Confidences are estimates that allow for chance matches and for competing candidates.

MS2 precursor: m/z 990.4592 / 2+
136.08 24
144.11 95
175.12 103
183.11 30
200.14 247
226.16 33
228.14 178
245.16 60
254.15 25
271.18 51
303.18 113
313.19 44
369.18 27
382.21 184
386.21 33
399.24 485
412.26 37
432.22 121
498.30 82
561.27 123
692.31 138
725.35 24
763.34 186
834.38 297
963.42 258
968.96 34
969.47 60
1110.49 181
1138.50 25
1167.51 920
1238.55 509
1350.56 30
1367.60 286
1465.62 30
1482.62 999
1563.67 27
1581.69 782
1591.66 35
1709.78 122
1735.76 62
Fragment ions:
175.12: y1+
303.18: y2+
432.22: y3+
561.27: y4+
692.31: y5+
763.34: y6+
834.38: y7+
963.42: y8+
1110.49: y9+
1167.51: y10+
1238.55: y11+
1367.60: y12+
1482.62: y13+
1581.69: y14+
228.14: b2+
399.24: b3+
498.30: b4+
1350.56: y12-NH3+
1563.67: y14-H2O+
1735.76: y15-NH3+
382.21: b3-NH3+
725.35: b6-NH3+
200.14: a2+
271.18: internal-K(+43.01)V
386.21: internal-K(+43.01)VD
Top candidate: NIK(+43.01)VDEAGFEAAMEEQR [highly likely]
PTMs: carbamylation on K3
Elemental formula: C82H130N24O31S
Error: -0.8 ppm
Intensity explained: 90%
Protein's organism: Enterobacter cloacae

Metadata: The biological source of the sample is Enterobacter cloacae. Cells treated overnight with probe plus NV716 were bead-lysed, clicked to desthiobiotin-PEG3-azide and enriched on streptavidin. Proteins ran briefly into a NuPAGE gel and were trypsin digested. LC-MS/MS ran on a Q Exactive Plus with HCD, label-free quantification. Experimental condition: strain: ATCC 23355; material: cell lysate; extract: streptavidin enrichment of click-labelled proteins. Digest: trypsin. For these measurements the instrument was Q Exactive Plus. These are deconvoluted peaks, so an ion of higher charge, the precursor included, can appear at its 1+ m/z.